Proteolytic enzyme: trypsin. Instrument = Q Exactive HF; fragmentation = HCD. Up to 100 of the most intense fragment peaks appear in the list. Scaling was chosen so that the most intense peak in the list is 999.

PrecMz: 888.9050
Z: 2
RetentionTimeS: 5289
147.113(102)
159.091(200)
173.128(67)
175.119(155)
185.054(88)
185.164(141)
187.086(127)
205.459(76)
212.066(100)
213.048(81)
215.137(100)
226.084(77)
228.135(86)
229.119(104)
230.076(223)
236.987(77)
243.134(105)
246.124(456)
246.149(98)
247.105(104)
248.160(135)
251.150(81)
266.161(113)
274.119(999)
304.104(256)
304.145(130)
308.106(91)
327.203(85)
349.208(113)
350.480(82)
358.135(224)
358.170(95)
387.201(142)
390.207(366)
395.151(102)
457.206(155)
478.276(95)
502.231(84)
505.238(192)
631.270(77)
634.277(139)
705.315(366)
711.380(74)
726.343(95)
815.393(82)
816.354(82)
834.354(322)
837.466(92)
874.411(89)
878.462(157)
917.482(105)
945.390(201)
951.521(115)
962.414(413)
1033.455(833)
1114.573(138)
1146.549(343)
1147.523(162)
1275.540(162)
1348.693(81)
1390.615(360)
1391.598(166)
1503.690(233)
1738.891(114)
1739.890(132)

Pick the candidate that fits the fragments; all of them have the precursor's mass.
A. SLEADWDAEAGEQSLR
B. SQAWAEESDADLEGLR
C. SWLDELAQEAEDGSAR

Answer: C, SWLDELAQEAEDGSAR. Counting the matched b and y ions gives 1 for A, 1 for B and 16 for C.

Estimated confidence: 0.99
Peaks accounted for:
| m/z | ion |
|---|---|
| 159.091 | imm W |
| 175.119 | y1 |
| 215.137 | EL-CO internal |
| 229.119 | LD internal |
| 243.134 | EL internal |
| 246.124 | a2 |
| 274.119 | b2 |
| 387.201 | b3 |
| 390.207 | y4 |
| 502.231 | b4 |
| 505.238 | y5 |
| 631.270 | b5 |
| 634.277 | y6 |
| 705.315 | y7 |
| 726.343 | b6-H2O |
| 815.393 | b7 |
| 816.354 | y8-H2O |
| 834.354 | y8 |
| 945.390 | y9-NH3 |
| 962.414 | y9 |
| 1033.455 | y10 |
| 1146.549 | y11 |
| 1390.615 | y13 |
| 1503.690 | y14 |